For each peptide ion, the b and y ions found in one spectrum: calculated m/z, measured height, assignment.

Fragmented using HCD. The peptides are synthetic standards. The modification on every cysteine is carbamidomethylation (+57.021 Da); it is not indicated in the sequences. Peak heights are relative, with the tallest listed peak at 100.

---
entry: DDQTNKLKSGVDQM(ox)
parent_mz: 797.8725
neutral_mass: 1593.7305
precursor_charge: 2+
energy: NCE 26
mz: [1301.63, 1186.61, 1135.58, 1030.52, 1021.53, 943.48, 893.44, 815.39, 780.36, 740.36, 715.35, 702.31, 682.85, 652.26, 651.32, 618.82, 565.23, 460.17, 409.14, 359.12, 294.11, 166.05]
i: [43, 43, 14, 14, 14, 43, 57, 71, 100, 71, 57, 14, 100, 71, 43, 29, 29, 29, 71, 29, 100, 43]
ion: ["b12", "b11", "y10", "b9", "y9", "b8", "y8", "b7", "y7", "y13^2", "b13^2", "b6", "y12^2", "y6", "b12^2", "y11^2", "y5", "b4", "y3", "b3", "y2", "y1"]

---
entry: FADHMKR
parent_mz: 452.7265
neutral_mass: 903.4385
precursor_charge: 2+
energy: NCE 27
mz: [757.38, 730.33, 686.34, 602.24, 571.31, 471.20, 434.25, 379.19, 343.67, 334.14, 303.21, 286.16, 219.11, 175.12]
i: [30, 12, 85, 12, 58, 11, 44, 100, 77, 16, 14, 74, 29, 44]
ion: ["y6", "b6", "y5", "b5", "y4", "b4", "y3", "y6^2", "y5^2", "b3", "y2", "y4^2", "b2", "y1"]

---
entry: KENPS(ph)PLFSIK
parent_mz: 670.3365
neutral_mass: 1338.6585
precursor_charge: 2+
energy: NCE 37
mz: [968.49, 846.38, 704.43, 494.30, 372.19, 347.23, 260.20, 258.14, 147.11]
i: [16, 12, 100, 47, 43, 60, 29, 22, 90]
ion: ["y8", "b7", "y6", "y4", "b3", "y3", "y2", "b2", "y1"]

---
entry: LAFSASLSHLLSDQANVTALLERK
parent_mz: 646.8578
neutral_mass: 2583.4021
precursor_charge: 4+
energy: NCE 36
mz: [1557.86, 1444.78, 1242.72, 1127.11, 1114.66, 1083.60, 1048.08, 1043.62, 1027.56, 1004.56, 948.02, 929.58, 835.98, 830.51, 779.43, 729.46, 722.89, 671.85, 658.42, 545.34, 465.29, 432.26, 419.23, 415.76, 414.91, 332.20, 303.21, 185.13, 147.11]
i: [7, 4, 4, 3, 12, 2, 4, 30, 7, 3, 9, 25, 3, 100, 3, 43, 2, 2, 29, 25, 3, 9, 2, 9, 2, 2, 10, 48, 3]
ion: ["y14", "y13", "y11", "y21^2", "y10", "y20^2", "y19^2", "y9", "b10", "y18^2", "y17^2", "y8", "y15^2", "y7", "y14^2", "y6", "y13^2", "b13^2", "y5", "y4", "y8^2", "y3", "b4", "y7^2", "y11^3", "b3", "y2", "b2", "y1"]

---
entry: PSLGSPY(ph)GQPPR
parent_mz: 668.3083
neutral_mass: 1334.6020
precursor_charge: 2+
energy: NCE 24
mz: [1238.56, 1151.52, 1038.44, 981.42, 967.39, 894.39, 619.78, 576.27, 554.30, 519.72, 491.21, 447.70, 442.23, 369.22, 355.20, 298.18, 272.17, 185.09, 175.12]
i: [5, 10, 40, 29, 18, 100, 9, 24, 2, 2, 10, 29, 38, 38, 15, 15, 2, 12, 5]
ion: ["y11", "y10", "y9", "y8", "b9", "y7", "y11^2", "y10^2", "y5", "y9^2", "y8^2", "y7^2", "b5", "y3", "b4", "b3", "y2", "b2", "y1"]

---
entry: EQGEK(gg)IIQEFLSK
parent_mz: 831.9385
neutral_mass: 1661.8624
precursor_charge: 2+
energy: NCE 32
mz: [1429.73, 1405.77, 1348.75, 1316.65, 1219.70, 1169.58, 1040.54, 977.57, 912.48, 864.48, 799.39, 767.42, 751.40, 715.37, 703.39, 686.31, 674.88, 623.34, 610.36, 585.29, 494.30, 444.17, 347.23, 315.13, 258.11, 234.14, 147.11]
i: [2, 29, 5, 2, 24, 3, 2, 66, 8, 100, 8, 2, 63, 2, 15, 6, 5, 35, 16, 2, 40, 4, 31, 5, 21, 65, 15]
ion: ["b11", "y11", "y10", "b10", "y9", "b9", "b8", "y8", "b7", "y7", "b6", "y12^2", "y6", "b11^2", "y11^2", "b5", "y10^2", "y5", "y9^2", "b9^2", "y4", "b4", "y3", "b3", "b2", "y2", "y1"]

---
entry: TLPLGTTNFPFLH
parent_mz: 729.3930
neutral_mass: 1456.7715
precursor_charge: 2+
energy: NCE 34
mz: [1243.65, 1146.59, 1033.51, 976.49, 875.44, 774.39, 660.35, 622.33, 513.28, 416.23, 312.19, 269.16, 215.14, 156.08]
i: [15, 14, 42, 9, 10, 10, 15, 35, 65, 4, 6, 27, 20, 100]
ion: ["y11", "y10", "y9", "y8", "y7", "y6", "y5", "y11^2", "y4", "y3", "b3", "y2", "b2", "y1"]

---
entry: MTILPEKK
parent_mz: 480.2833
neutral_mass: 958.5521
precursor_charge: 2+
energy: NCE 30
mz: [828.52, 727.47, 614.39, 501.30, 459.26, 414.76, 404.25, 364.24, 346.18, 307.70, 275.21, 233.10, 147.11]
i: [45, 60, 51, 100, 3, 10, 3, 3, 16, 2, 29, 37, 7]
ion: ["y7", "y6", "y5", "y4", "b4", "y7^2", "y3", "y6^2", "b3", "y5^2", "y2", "b2", "y1"]

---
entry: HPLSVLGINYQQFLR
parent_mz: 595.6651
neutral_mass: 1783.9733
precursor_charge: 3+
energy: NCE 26
mz: [1138.60, 968.49, 931.54, 854.45, 817.49, 704.41, 691.39, 647.39, 563.33, 547.80, 534.30, 484.75, 435.27, 427.73, 409.25, 352.71, 235.12, 175.12]
i: [11, 57, 34, 41, 31, 100, 54, 19, 38, 15, 25, 15, 17, 15, 12, 15, 11, 17]
ion: ["y9", "y7", "b9", "y6", "b8", "b7", "y5", "b6", "y4", "b10^2", "b5", "y7^2", "y3", "y6^2", "b8^2", "b7^2", "b2", "y1"]

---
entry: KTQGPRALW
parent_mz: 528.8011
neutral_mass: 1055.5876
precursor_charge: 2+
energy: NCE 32
mz: [928.50, 852.51, 827.45, 739.42, 699.39, 668.38, 642.37, 545.32, 426.76, 370.21, 358.21, 334.70, 318.18, 230.15, 205.10]
i: [100, 10, 66, 2, 44, 2, 12, 1, 12, 3, 2, 2, 2, 6, 14]
ion: ["y8", "b8", "y7", "b7", "y6", "b6", "y5", "y4", "b8^2", "b7^2", "b3", "b6^2", "y2", "b2", "y1"]

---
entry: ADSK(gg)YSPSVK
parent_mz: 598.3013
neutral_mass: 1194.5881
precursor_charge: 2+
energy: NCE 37
mz: [1124.56, 1009.53, 922.50, 766.34, 680.36, 679.30, 562.78, 517.30, 516.24, 505.27, 461.75, 430.27, 333.21, 274.10, 246.18, 187.07, 147.11]
i: [2, 11, 8, 2, 100, 2, 1, 52, 8, 6, 5, 71, 12, 2, 15, 16, 26]
ion: ["y9", "y8", "y7", "b6", "y6", "b5", "y9^2", "y5", "b4", "y8^2", "y7^2", "y4", "y3", "b3", "y2", "b2", "y1"]